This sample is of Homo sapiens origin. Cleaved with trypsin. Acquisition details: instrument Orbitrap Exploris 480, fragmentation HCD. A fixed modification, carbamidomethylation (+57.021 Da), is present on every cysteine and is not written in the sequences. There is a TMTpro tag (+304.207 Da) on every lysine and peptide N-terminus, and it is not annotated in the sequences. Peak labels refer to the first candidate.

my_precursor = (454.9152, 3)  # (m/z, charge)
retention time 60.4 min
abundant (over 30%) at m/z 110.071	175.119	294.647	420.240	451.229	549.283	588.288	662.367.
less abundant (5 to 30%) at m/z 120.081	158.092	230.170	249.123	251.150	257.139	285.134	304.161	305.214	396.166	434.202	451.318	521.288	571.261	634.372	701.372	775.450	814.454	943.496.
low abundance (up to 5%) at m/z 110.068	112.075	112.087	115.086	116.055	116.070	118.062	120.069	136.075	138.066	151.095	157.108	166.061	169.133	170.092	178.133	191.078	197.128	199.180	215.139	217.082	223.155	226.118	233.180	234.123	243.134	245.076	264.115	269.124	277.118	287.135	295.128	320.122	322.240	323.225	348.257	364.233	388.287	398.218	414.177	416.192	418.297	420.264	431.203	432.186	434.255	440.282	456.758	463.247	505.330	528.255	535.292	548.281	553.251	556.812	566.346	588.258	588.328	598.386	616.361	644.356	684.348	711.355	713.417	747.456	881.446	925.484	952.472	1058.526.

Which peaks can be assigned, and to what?
175.12	y1
304.16	y2
451.23	y3
226.12	y3^2+
588.29	y4
294.65	y4^2+
701.37	y5
814.45	y6
943.50	y7
420.24	b1
549.28	b2
662.37	b3
775.45	b4
456.76	b5^2+
157.11	y1-18
158.09	y1-17
287.14	y2-17
434.20	y3-17
571.26	y4-17
684.35	y5-17
925.48	y7-18
463.25	y7-18^2+
644.36	b3-18
521.29	a2
634.37	a3
747.46	a4
215.14	int EL-28
223.16	int LH-28
243.13	int EL
249.12	int FE-28
251.15	int LH
257.14	int HF-28
277.12	int FE
285.13	int HF
364.23	int LLH
396.17	int HFE-18
398.22	int LHF
414.18	int HFE
110.07	imm(H)
112.09	imm(R-17)
120.08	imm(F)
305.21	cleaved tag

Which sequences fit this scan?
N[Deamidated]ELLHFER - 0.99